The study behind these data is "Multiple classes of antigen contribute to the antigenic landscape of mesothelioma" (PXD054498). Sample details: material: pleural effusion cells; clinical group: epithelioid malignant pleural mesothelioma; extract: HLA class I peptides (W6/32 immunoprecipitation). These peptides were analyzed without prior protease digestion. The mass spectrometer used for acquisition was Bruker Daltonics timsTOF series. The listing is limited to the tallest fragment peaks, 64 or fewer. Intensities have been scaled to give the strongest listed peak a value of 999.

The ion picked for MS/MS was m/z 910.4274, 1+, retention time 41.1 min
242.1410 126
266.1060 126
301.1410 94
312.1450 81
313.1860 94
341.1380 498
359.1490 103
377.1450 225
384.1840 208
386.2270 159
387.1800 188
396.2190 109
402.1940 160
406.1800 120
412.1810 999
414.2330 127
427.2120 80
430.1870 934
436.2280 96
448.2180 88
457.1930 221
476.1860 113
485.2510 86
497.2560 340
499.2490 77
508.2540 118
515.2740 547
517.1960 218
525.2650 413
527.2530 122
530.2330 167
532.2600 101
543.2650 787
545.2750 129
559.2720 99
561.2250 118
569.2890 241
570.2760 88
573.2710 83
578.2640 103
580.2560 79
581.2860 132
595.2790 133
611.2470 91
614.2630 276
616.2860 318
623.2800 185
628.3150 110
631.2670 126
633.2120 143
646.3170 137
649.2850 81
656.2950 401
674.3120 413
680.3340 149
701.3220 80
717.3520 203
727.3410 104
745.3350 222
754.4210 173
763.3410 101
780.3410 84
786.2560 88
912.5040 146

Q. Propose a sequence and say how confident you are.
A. ETAGAIMAF (prob. 99%)

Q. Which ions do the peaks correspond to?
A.
680.3340: y7
359.1490: b4
430.1870: b5
543.2650: b6
674.3120: b7
745.3350: b8
341.1380: b4-H2O
412.1810: b5-H2O
525.2650: b6-H2O
656.2950: b7-H2O
727.3410: b8-H2O
402.1940: a5
515.2740: a6
646.3170: a7
717.3520: a8
242.1410: int(GAI)
301.1410: int(TAGA)
313.1860: int(AGAI)

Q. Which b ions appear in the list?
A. b4, b5, b6, b7 and b8.

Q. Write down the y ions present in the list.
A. y7.